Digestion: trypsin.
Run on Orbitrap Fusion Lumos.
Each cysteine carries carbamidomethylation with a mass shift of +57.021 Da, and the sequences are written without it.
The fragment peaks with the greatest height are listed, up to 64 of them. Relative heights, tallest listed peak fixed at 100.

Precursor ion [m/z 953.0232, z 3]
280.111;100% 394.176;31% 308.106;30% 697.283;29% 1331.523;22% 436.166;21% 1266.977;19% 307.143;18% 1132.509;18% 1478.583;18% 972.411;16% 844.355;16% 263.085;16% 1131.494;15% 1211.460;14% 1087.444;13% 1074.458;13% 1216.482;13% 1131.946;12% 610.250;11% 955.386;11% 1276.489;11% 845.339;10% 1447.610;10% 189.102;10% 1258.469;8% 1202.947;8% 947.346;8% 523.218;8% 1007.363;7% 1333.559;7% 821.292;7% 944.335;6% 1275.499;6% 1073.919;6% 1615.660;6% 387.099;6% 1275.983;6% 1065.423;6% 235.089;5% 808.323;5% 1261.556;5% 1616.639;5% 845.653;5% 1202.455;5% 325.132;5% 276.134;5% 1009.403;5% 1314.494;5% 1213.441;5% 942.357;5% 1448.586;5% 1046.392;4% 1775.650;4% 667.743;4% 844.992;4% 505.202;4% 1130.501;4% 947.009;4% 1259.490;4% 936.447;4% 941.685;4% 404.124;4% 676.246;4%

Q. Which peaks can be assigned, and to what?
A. int. FQ 276.134; a(2)+ 280.111; y(2)+ 307.143; b(2)+ 308.106; y(3)+ 394.176; int. QCD 404.124; b(3)+ 436.166; y(4)-H2O+ 505.202; y(4)+ 523.218; y(5)+ 610.250; y(6)+ 697.283; y(13)++ 808.323; b(12)++ 821.292; y(7)+ 844.355; precursor-H2O+++ 947.009; precursor-NH3+++ 947.346; y(8)-NH3+ 955.386; y(8)+ 972.411; b(15)++ 1007.363; y(16)++ 1009.403; y(17)-NH3++ 1065.423; y(17)++ 1073.919; y(9)+ 1087.444; y(19)-H2O++ 1202.455; y(19)-NH3++ 1202.947; y(19)++ 1211.460; y(10)+ 1216.482; b(20)-H2O++ 1266.977; y(20)++ 1275.499; b(20)++ 1275.983; b(20)++ isotope 1276.489; y(11)-NH3+ 1314.494; y(11)+ 1331.523; y(12)+ 1478.583; y(13)+ 1615.660; y(14)+ 1775.650

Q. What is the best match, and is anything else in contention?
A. CFQCDENKCHFDEDQFSSESCK
P(correct): 99%
Not ruled out: none found

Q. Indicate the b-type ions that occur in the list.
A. b2, b3, b12, b15 and b20.